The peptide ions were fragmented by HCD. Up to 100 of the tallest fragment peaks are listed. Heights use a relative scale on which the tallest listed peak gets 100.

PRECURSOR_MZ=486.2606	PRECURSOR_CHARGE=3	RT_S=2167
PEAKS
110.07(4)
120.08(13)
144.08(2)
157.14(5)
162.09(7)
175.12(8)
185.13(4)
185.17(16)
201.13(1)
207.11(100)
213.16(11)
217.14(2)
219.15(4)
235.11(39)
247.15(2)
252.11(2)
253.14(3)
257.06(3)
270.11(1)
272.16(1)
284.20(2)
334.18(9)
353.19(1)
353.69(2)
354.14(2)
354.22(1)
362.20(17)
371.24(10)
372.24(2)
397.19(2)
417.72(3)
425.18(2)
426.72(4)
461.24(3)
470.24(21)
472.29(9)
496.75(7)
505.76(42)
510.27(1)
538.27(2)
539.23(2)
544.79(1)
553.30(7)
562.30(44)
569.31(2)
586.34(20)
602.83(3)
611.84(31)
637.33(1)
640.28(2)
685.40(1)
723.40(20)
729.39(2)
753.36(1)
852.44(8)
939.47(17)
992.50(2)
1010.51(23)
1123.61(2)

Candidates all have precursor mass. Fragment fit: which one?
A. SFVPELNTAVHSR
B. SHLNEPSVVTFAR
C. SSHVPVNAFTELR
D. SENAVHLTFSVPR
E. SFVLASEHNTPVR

Which one? E, SFVLASEHNTPVR. How many b and y ions does each candidate match? 7 for A, 1 for B, 3 for C, 3 for D and 16 for E.

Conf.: secure, 99%
Marked peaks:
- 207.11: a2
- 562.30: y10^2
- 505.76: y9^2
- 235.11: b2
- 611.84: y11^2
- 1010.51: y9
- 470.24: y8^2
- 723.40: y6
- 586.34: y5
- 939.47: y8
- 362.20: y6^2
- 185.17: internal VL-CO
- 120.08: imm F
- 213.16: internal VL
- 371.24: y3
- 472.29: y4
- 334.18: b3
- 175.12: y1
- 852.44: y7
- 496.75: y9-H2O^2
- 553.30: y10-H2O^2
- 157.14: internal LA-CO
- 426.72: y7^2
- 110.07: imm H
- 185.13: internal LA
- 219.15: internal FV-CO
- 602.83: y11-H2O^2
- 461.24: y8-H2O^2
- 417.72: y7-H2O^2
- 284.20: internal VLA
- 425.18: internal ASEH
- 354.14: internal SEH
- 353.69: y6-NH3^2
- 252.11: internal HN
- 992.50: y9-H2O
- 569.31: y5-NH3
- 247.15: internal FV
- 272.16: internal LAS
- 354.22: y3-NH3
- 353.19: y6-H2O^2